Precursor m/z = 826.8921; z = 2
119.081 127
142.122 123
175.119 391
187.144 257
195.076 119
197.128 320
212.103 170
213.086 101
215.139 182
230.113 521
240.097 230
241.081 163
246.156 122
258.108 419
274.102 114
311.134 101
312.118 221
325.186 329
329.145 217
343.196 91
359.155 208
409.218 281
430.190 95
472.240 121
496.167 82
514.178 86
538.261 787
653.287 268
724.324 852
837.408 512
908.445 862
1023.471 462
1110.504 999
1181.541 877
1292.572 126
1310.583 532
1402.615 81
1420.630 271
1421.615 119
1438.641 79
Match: LTQEASDAIADEYAR [0.99]
Modifications: none; Molecular formula: C69H109N19O28; Monoisotopic mass: 1651.7689 Da; Precursor error: +0.4 ppm; Bond coverage: 13 of 14; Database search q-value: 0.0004; Protein's organism: Spodoptera frugiperda; Residues whose order the peaks leave open: L1-T2
Peak annotations: {"175.119": "y1", "187.144": "a2", "197.128": "b2-H2O", "212.103": "int TQ-H2O", "215.139": "b2", "230.113": "int TQ", "240.097": "int QE-H2O", "246.156": "y2", "258.108": "int QE", "274.102": "int ASD", "311.134": "int QEA-H2O", "325.186": "b3-H2O", "329.145": "int QEA", "343.196": "b3", "359.155": "int TQE", "409.218": "y3", "430.190": "int TQEA", "472.240": "b4", "538.261": "y4", "653.287": "y5", "724.324": "y6", "837.408": "y7", "908.445": "y8", "1023.471": "y9", "1110.504": "y10", "1181.541": "y11", "1292.572": "y12-H2O", "1310.583": "y12", "1420.630": "y13-H2O", "1421.615": "y13-NH3", "1438.641": "y13"}

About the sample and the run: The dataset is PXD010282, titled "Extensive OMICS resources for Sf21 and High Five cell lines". The study covers Spodoptera frugiperda and Trichoplusia ni. Sample details: strain: Sf21; material: cells; extract: tryptic peptides, high pH reversed-phase prefractionated; method: MaxQuant Andromeda peak list, HCD FTMS. Digestion of the proteins employed trypsin. Where isotope peaks gave a fragment's charge, it was converted to its singly charged m/z.